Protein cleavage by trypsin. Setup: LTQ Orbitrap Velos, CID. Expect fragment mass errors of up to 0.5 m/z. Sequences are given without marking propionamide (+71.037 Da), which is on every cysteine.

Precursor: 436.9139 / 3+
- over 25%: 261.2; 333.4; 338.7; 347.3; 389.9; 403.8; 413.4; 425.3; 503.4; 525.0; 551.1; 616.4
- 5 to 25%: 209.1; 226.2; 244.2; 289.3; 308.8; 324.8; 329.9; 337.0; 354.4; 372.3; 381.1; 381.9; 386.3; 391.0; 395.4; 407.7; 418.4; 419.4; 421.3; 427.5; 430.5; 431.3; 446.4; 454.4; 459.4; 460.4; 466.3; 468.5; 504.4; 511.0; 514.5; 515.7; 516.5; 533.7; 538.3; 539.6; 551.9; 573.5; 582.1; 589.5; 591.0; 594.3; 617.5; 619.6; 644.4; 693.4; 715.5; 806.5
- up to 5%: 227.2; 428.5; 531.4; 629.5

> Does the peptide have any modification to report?
No reportable modification.

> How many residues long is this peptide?
Peptide length = 11 residues.

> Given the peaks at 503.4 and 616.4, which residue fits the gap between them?
Spacing 113.0 -> leucine or isoleucine (L/I), residue mass 113.1.

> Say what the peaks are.
y(2) +NK (261.2) | y(4) +IE (503.4) | y(5) +I (616.4) | y(5)^2 (308.8) | y(6) +V (715.5) | y(9)^2 +KEQ (551.1) | y(10)^2 +H (619.6) | b(2) +AH (209.1) | b(4) +KE (466.3) | b(5) +Q (594.3) | b(6) +V (693.4) | b(6)^2 (347.3) | b(7) +I (806.5) | b(7)^2 (403.8) | b(8)^2 +I (460.4) | b(9)^2 +E (525.0) | b(10)^2 +N (582.1) | y(2)-17 (244.2) | y(3)-18 (372.3) | y(10)^3 or y(7)-18^2 (413.4) | y(4) isotope (504.4) | y(5) isotope (617.5)

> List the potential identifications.
1) AHKEQVIIENK (prob. 99%)

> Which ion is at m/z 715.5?
m/z 715.5 = y(6); the last 6 residues (VIIENK), charge 1+.

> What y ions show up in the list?
y2, y4, y5, y6, y9 and y10.

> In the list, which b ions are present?
b2, b4, b5, b6, b7, b8, b9 and b10.